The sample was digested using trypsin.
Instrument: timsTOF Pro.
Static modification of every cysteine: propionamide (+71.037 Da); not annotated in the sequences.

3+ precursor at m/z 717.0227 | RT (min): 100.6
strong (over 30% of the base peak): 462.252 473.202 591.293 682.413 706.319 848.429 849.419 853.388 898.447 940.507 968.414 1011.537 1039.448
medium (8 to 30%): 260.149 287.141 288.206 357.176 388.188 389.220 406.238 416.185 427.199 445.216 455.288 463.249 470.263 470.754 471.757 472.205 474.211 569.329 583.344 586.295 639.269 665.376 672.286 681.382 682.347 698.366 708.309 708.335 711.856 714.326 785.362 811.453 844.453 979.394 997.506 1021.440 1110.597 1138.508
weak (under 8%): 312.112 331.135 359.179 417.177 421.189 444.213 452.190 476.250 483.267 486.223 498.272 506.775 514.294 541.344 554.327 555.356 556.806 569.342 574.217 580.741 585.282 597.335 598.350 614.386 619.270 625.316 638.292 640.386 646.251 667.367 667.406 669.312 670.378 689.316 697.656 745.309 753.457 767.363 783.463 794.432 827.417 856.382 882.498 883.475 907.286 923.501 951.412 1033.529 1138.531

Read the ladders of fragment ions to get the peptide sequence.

For the precursor at m/z 717.0227 in charge state 3+, the neutral mass is 2148.046 Da.

y series, reading in from the C-terminus, initial value water plus a proton (19.018):
y2 288.206: +269.188 = a gap (could be L/I + R, in either order)
y3 462.252: +174.046 = C(+71.04)
y4 591.293: +129.041 = E
y5 706.319: +115.026 = D
y6 853.388: +147.069 = F
y7 968.414: +115.026 = D
y8 1039.448: +71.034 = A
y9 1138.531: +99.083 = V
What remains between the final y ion and the whole peptide (MH+)? 1010.52 = a gap that this step does not resolve

b series (read from the N-terminus; start 1.007, a proton):
b ion 455.288: +454.281 = a gap that this step does not resolve
b ion 583.344: +128.056 = Q
b ion 682.413: +99.069 = V
b ion 811.453: +129.040 = E
b ion 940.507: +129.054 = E
b ion 1011.537: +71.030 = A
b ion 1110.597: +99.060 = V

These singly charged ions give only part of the sequence: [454.281]QVEEAVADFDEC[269.188].

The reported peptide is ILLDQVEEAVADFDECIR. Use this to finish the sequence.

The gap of 454.281 is ILLD, calculated 454.279.
The gap of 269.188 is IR, calculated 269.185.
The peptide's calculated mass is 2148.041 Da.

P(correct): 99%
Annotated peaks:
m/z 288.206: y2
m/z 462.252: y3
m/z 591.293: y4
m/z 706.319: y5
m/z 853.388: y6
m/z 427.199: y6^2
m/z 968.414: y7
m/z 1039.448: y8
m/z 1138.531: y9
m/z 455.288: b4
m/z 583.344: b5
m/z 682.413: b6
m/z 811.453: b7
m/z 940.507: b8
m/z 1011.537: b9
m/z 1110.597: b10
m/z 445.216: y3-NH3
m/z 287.141: y4-H2O^2
m/z 1021.440: y8-H2O
m/z 665.376: b6-NH3
m/z 794.432: b7-NH3
m/z 783.463: a7
m/z 357.176: LDQ internal
m/z 470.263: LLDQ internal
m/z 472.205: DQVE internal
m/z 486.223: QVEE internal